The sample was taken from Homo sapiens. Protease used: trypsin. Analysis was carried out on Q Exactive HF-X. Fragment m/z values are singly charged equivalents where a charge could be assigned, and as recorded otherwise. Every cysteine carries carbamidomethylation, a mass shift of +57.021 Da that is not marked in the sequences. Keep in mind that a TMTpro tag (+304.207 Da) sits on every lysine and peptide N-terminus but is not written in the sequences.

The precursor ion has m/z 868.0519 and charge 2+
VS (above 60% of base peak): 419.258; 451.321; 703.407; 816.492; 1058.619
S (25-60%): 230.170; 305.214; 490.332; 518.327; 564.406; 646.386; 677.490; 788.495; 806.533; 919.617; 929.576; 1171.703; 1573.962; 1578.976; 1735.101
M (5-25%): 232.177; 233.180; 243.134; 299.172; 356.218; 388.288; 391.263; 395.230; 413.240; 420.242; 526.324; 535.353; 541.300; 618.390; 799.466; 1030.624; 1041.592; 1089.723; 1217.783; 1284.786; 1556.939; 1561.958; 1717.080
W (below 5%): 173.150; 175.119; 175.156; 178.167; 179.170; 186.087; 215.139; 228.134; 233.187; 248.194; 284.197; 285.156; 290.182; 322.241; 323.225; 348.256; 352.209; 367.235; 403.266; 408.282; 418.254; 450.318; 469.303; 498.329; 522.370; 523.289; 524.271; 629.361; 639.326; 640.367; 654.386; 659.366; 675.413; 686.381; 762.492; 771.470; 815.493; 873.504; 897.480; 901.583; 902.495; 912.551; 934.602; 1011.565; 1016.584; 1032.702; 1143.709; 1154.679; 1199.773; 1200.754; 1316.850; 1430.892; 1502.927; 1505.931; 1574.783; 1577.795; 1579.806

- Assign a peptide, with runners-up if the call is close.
  NVQGIIEILK
Confidence: 99%

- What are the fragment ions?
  {"186.087": "internal QG", "215.139": "internal IE-CO", "228.134": "internal VQ", "243.134": "internal IE", "284.197": "internal GII", "285.156": "internal VQG", "299.172": "internal QGI", "305.214": "whole tag", "356.218": "internal IIE", "391.263": "a1", "413.240": "internal GIIE", "419.258": "b1", "451.321": "y1", "469.303": "internal IIEI", "490.332": "a2", "518.327": "b2", "564.406": "y2", "618.390": "a3", "629.361": "b3-NH3", "646.386": "b3", "675.413": "a4", "677.490": "y3", "686.381": "b4-NH3", "703.407": "b4", "788.495": "a5", "799.466": "b5-NH3", "806.533": "y4", "816.492": "b5", "901.583": "a6", "912.551": "b6-NH3", "919.617": "y5", "929.576": "b6", "1030.624": "a7", "1032.702": "y6", "1041.592": "b7-NH3", "1058.619": "b7", "1089.723": "y7", "1143.709": "a8", "1154.679": "b8-NH3", "1171.703": "b8", "1199.773": "y8-H2O", "1200.754": "y8-NH3", "1217.783": "y8", "1284.786": "b9", "1316.850": "y9", "1735.101": "prec"}

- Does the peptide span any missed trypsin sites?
  Zero.

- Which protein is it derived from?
  Leucine-rich PPR motif-containing protein, mitochondrial (LRPPRC, P42704), residues 454 to 463.

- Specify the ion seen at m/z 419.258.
  The peak at m/z 419.258 is the ion b1, which here means the first residue (N), charge 1+.